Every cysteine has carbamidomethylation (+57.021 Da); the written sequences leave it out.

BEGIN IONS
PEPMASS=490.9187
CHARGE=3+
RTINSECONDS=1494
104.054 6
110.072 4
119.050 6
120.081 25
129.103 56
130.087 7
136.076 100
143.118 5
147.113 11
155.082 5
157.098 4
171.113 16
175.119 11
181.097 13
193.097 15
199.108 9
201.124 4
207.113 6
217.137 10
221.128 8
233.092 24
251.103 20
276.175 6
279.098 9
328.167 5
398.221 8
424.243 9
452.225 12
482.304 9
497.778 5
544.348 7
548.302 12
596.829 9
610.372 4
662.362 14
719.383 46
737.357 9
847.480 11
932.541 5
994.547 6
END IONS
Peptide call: YDPTFKGPIYNR [99%]
Precursor mass error: +2.7 ppm | Cleavages seen: 8 of 11 | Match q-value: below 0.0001 | Protein: Choline transporter-like protein 2 (Slc44a2, Q8BY89) | Residues the ladder does not order: Y1-D2, P8-I9, Y10-N11
Matched peaks:
175.119,y1
452.225,y3
662.362,y5
719.383,y6
847.480,y7
424.243,y7^2
994.547,y8
497.778,y8^2
548.302,y9^2
596.829,y10^2
398.221,y10^3
279.098,b2
251.103,a2
155.082,internal-GP
171.113,internal-PT-CO
181.097,internal-PT-H2O
199.108,internal-PT
120.081,imm F
136.076,imm Y

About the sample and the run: The biological material was derived from Mus musculus. Protein digestion was performed with trypsin. Which instrument? Q Exactive.